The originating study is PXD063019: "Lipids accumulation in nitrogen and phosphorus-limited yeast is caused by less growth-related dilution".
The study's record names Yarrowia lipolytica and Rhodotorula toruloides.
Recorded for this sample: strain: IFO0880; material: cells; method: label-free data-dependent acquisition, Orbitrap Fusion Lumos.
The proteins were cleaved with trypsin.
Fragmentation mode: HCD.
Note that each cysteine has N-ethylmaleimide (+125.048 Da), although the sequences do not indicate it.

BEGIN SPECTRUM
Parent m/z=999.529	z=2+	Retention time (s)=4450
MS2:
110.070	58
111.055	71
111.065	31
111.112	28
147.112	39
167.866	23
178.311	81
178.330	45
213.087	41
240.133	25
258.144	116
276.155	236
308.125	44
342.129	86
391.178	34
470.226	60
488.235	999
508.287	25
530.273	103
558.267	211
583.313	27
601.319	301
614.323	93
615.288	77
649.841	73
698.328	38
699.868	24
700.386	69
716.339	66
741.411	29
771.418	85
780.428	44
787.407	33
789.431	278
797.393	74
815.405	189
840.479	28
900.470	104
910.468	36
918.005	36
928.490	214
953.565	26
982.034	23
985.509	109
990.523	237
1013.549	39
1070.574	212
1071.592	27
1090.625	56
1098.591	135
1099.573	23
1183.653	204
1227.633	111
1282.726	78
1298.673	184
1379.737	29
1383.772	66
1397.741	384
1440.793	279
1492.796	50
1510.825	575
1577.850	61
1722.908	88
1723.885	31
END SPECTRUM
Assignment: YGSLHGTVLGIEAVLPDEK
Certainty: 0.99
Modifications: none
Calculated mass: 1997.0470 Da
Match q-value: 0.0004
Residues the ladder does not order: G2-S3
Labelled peaks: 110.070 = imm. H | 147.112 = y1 | 213.087 = int. PD | 258.144 = y2-H2O | 276.155 = y2 | 308.125 = b3 | 342.129 = int. PDE | 391.178 = y3 | 470.226 = y4-H2O | 488.235 = y4 | 530.273 = a5 | 558.267 = b5 | 583.313 = y5-H2O | 601.319 = y5 | 614.323 = b12²⁺ | 615.288 = b6 | 649.841 = b13²⁺ | 698.328 = b7-H2O | 700.386 = y6 | 716.339 = b7 | 771.418 = y7 | 780.428 = y15-H2O²⁺ | 787.407 = a8 | 789.431 = y15²⁺ | 797.393 = b8-H2O | 815.405 = b8 | 900.470 = y8 | 910.468 = b9-H2O | 918.005 = y18²⁺ | 928.490 = b9 | 985.509 = b10 | 990.523 = precursor-H2O²⁺ | 1013.549 = y9 | 1070.574 = y10 | 1098.591 = b11 | 1183.653 = y11 | 1227.633 = b12 | 1282.726 = y12 | 1298.673 = b13 | 1379.737 = b14-H2O | 1383.772 = y13 | 1397.741 = b14 | 1440.793 = y14 | 1510.825 = b15 | 1577.850 = y15 | 1722.908 = b17